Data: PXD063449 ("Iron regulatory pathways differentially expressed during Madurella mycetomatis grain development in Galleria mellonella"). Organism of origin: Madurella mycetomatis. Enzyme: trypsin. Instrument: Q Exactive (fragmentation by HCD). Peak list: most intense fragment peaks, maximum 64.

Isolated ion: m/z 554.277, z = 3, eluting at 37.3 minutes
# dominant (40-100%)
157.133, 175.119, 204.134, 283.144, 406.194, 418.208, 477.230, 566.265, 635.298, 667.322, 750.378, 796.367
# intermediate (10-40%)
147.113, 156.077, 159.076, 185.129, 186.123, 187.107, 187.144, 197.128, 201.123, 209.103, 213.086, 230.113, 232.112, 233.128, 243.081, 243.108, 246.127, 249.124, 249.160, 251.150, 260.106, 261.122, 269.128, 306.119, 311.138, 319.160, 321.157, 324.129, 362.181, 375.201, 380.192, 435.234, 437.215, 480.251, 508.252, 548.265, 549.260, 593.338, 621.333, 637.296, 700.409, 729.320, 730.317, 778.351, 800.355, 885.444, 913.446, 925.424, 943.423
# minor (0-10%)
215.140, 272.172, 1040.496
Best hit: AIDAHLEYISAASDGK - 98%
Calculated monoisotopic mass: 1659.8104 Da
Bonds covered: 12 of 15
Source protein: Carnitine O-acetyltransferase, mitochondrial (MMYC01_200103, A0A150ASS9)
Precursor neutral mass: 1659.809 Da
What each peak is:
m/z 147.113: y1
m/z 157.133: a2
m/z 185.129: b2
m/z 186.123: y2-H2O
m/z 187.107: y2-NH3
m/z 204.134: y2
m/z 230.113: y5-H2O++
m/z 319.160: y3
m/z 324.129: internal DAH
m/z 362.181: internal HLE-H2O
m/z 380.192: internal HLE
m/z 406.194: y4
m/z 437.215: internal IDAH
m/z 477.230: y5
m/z 508.252: b5
m/z 548.265: y6
m/z 593.338: a6
m/z 621.333: b6
m/z 635.298: y7
m/z 750.378: b7
m/z 885.444: a8
m/z 913.446: b8
m/z 1040.496: y10